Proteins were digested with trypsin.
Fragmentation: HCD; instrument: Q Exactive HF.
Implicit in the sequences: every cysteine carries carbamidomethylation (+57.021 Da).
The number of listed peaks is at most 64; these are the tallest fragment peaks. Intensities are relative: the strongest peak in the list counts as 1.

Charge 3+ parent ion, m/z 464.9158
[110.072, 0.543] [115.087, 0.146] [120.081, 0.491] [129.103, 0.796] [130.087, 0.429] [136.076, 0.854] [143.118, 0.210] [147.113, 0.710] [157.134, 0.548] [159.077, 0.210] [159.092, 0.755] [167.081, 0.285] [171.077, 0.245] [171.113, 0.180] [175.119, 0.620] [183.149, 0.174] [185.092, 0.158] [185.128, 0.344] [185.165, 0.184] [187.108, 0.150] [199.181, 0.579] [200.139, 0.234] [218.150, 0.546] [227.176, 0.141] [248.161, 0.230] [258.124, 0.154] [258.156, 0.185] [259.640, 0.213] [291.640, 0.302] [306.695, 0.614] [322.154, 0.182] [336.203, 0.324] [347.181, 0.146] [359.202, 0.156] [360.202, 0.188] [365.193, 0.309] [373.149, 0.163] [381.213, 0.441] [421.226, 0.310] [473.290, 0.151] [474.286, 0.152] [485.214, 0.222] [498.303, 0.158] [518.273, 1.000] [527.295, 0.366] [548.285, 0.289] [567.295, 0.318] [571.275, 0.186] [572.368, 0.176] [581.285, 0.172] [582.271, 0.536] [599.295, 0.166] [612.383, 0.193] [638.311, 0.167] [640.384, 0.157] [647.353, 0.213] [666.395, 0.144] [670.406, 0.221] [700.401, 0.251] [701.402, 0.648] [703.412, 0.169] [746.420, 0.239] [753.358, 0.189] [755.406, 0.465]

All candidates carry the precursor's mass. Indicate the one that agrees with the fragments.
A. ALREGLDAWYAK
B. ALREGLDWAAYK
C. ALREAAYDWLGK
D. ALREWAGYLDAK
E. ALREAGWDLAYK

Candidate A.

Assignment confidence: 99%
Ions assigned: 147.113 (y1), 218.150 (y2), 381.213 (y3), 567.295 (y4), 753.358 (y6), 185.128 (b2), 527.295 (b5), 640.384 (b6), 755.406 (b7), 129.103 (y1-H2O), 130.087 (y1-NH3), 200.139 (y2-H2O), 157.134 (a2), 612.383 (a6), 373.149 (DAW internal), 136.076 (Imm-Y), 159.092 (Imm-W)